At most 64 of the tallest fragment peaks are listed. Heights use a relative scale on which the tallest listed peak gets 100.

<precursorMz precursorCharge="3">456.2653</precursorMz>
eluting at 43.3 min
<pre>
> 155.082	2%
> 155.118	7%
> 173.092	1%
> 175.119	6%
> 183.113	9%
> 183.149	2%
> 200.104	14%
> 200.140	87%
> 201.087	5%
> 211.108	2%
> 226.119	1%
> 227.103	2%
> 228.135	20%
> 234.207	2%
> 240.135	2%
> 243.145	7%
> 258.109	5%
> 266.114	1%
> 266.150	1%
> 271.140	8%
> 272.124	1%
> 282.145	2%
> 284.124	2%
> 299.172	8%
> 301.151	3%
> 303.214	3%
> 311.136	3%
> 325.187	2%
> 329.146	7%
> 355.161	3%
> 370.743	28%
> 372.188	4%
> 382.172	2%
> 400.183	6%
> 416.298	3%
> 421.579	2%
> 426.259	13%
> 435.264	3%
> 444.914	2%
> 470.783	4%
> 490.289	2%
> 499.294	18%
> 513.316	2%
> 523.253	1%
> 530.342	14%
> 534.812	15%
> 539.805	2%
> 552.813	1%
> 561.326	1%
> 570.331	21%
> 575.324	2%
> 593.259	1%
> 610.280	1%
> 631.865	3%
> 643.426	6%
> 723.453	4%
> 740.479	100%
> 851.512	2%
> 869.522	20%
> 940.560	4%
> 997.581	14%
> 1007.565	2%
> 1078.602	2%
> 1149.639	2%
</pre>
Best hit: NIAAGAEPINLKR
Certainty: 0.99
Also possible: n/a
Modified residues: none
Molecular formula: C59H103N19O18
Mass error: +0.9 ppm
Matched intensity: 86%
Cleavages seen: 11 of 12
Organism: Dehalococcoides mccartyi
Stretches of unproven order: N1-I2
Marked peaks: 173.092: AE-CO internal, 175.119: y1, 200.104: AAG internal, 200.140: a2, 201.087: AE internal, 211.108: b2-NH3, 227.103: EP internal, 228.135: b2, 258.109: GAE internal, 271.140: AAGA internal, 282.145: b3-NH3, 299.172: b3, 303.214: y2, 325.187: PIN internal, 329.146: AGAE internal, 355.161: GAEP internal, 370.743: y6(2+), 416.298: y3, 426.259: y7-H2O(2+), 435.264: y7(2+), 470.783: y8(2+), 490.289: y9-H2O(2+), 499.294: y9(2+), 513.316: y4-NH3, 530.342: y4, 534.812: y10(2+), 561.326: y11-H2O(2+), 570.331: y11(2+), 610.280: b7-NH3, 643.426: y5, 723.453: y6-NH3, 740.479: y6, 851.512: y7-H2O, 869.522: y7, 940.560: y8, 997.581: y9

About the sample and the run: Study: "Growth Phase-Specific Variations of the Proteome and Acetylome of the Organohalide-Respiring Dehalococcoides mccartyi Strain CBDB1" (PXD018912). The sample comes from Dehalococcoides mccartyi CBDB1. Digestion of the proteins employed trypsin.